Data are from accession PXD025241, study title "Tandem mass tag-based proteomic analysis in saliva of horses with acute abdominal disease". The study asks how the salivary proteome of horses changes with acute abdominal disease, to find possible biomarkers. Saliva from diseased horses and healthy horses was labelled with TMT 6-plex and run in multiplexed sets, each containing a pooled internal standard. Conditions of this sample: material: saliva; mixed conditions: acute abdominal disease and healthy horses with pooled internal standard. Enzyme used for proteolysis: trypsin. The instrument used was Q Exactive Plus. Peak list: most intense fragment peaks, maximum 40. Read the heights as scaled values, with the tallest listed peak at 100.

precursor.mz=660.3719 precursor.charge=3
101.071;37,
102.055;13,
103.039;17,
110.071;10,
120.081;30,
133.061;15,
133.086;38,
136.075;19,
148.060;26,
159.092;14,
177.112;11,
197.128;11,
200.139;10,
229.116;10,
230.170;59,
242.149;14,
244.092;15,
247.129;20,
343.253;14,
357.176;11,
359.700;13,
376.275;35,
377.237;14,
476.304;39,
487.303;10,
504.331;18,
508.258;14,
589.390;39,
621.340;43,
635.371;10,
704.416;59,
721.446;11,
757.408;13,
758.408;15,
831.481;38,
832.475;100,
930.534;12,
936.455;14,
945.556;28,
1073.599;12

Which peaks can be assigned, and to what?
{"Q immonium": 101.071, "E immonium": 102.055, "Y immonium": 136.075, "intact tag": 230.170, "y1": 376.275, "y2-NH3": 487.303, "y2": 504.331, "b2": 508.258, "b3": 621.340, "y3": 635.371, "b5": 831.481, "b6": 930.534, "y6": 936.455}

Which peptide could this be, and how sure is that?
(tmt)-DYLPIVLGDEMQK(tmt)
Confidence: 0.99

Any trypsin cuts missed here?
Missed sites: 0.